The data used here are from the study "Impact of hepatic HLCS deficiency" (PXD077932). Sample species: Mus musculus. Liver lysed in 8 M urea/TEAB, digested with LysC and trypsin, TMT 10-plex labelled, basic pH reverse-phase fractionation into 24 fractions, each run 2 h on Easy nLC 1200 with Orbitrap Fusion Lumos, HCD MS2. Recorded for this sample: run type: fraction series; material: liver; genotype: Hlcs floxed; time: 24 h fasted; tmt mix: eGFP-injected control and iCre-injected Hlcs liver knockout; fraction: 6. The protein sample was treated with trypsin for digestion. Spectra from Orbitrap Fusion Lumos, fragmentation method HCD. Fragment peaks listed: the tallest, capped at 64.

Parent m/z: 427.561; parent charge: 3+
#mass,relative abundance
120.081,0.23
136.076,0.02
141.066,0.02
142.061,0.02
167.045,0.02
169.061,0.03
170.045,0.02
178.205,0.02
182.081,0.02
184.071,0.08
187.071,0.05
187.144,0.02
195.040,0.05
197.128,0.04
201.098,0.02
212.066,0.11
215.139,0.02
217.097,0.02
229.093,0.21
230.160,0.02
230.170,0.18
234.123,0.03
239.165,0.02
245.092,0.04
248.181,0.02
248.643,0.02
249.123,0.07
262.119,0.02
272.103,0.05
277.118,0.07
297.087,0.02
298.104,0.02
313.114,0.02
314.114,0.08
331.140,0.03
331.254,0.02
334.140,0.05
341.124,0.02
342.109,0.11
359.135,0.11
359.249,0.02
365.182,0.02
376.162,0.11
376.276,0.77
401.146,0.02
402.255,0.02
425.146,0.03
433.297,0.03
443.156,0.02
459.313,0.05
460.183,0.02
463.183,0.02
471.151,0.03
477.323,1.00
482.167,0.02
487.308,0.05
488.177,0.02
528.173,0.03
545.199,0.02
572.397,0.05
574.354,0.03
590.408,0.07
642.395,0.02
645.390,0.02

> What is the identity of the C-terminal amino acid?
Residue: lysine (K).

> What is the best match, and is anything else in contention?
1. NNFEGEITK(+229.16) (high)

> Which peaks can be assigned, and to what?
120.081 imm(F), 169.061 int(EG-H2O), 187.071 int(EG), 187.144 int(IT-CO), 197.128 int(IT-H2O), 201.098 a2, 212.066 b2-NH3, 215.139 int(IT), 229.093 b2, 230.160 y2-H2O++, 230.170 whole tag, 234.123 int(NF-CO), 239.165 y2++, 249.123 int(FE-CO), 262.119 int(NF), 277.118 int(FE), 334.140 int(FEG), 359.135 b3-NH3, 359.249 y1-NH3, 376.162 b3, 376.276 y1, 459.313 y2-H2O, 463.183 int(FEGE), 477.323 y2, 488.177 b4-NH3, 545.199 b5-NH3, 572.397 y3-H2O, 590.408 y3